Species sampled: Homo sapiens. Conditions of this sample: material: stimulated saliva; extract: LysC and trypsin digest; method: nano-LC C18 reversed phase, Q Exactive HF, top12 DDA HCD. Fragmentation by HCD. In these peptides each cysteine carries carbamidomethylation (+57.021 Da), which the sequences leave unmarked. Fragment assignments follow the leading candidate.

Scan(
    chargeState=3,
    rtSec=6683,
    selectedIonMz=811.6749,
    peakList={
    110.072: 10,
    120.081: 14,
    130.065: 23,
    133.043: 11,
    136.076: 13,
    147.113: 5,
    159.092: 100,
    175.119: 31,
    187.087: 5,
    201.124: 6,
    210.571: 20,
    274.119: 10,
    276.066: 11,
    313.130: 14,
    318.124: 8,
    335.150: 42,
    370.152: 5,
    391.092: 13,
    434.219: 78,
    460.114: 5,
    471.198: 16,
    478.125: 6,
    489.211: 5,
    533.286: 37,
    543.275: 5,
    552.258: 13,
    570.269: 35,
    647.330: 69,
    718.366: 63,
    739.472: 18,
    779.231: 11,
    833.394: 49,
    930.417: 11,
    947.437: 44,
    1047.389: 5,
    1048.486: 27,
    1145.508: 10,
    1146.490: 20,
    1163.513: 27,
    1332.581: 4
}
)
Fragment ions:
175.119	y1
335.150	y2
434.219	y3
533.286	y4
647.330	y5
718.366	y6
833.394	y7
947.437	y8
1048.486	y9
1163.513	y10
274.119	b2
318.124	y2-NH3
930.417	y8-NH3
1145.508	y10-H2O
1146.490	y10-NH3
313.130	b3-H2O
201.124	int(TV)
276.066	int(CD)
391.092	int(CDD)
133.043	imm C(cam)
136.076	imm Y
159.092	imm W
Proposed peptide: SWGTVCDDYWDTNDANVVCR
Posterior probability: 90%
Next best: n/a
Formula: C102H145N29O37S2
Monoisotopic mass: 2431.9798 Da
Protein match: Scavenger receptor cysteine-rich domain-containing protein DMBT1 (DMBT1, Q9UGM3)
Organism: Homo sapiens
Residues whose order the peaks leave open: S1-W2, G3-W10